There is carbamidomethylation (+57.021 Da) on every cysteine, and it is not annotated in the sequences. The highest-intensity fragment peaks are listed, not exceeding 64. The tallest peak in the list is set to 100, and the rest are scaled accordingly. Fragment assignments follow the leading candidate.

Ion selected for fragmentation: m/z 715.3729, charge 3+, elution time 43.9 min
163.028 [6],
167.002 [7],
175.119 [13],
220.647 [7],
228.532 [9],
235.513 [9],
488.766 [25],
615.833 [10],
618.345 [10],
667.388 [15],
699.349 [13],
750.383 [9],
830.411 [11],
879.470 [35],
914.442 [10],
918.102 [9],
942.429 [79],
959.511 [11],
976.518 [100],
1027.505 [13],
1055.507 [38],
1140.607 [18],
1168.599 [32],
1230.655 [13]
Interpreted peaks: {"y6": 667.388, "y8": 879.470, "y9": 976.518, "y9^2+": 488.766, "b6": 699.349, "b8": 942.429, "b9": 1055.507, "b10": 1168.599, "a10": 1140.607}
What it could be:
  VANREENEILPPDHLNGVK (probable)
Modifications: none | Calculated mass: 2143.1022 Da | Error: -2.5 ppm | Backbone bonds with an ion: 6 of 18 | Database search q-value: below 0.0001 | Source protein: 45 kDa calcium-binding protein (SDF4, Q9BRK5) | Position in protein: 48-66 | Species: Homo sapiens

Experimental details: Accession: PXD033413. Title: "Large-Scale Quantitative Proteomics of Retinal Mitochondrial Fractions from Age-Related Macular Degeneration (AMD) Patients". The sample is from Homo sapiens. Sample conditions: material: retinal pigment epithelium, organelle-enriched fraction; clinical group: early AMD (Minnesota Grading System stage 2). Enzyme used for proteolysis: trypsin. The instrument used was Orbitrap Fusion Lumos.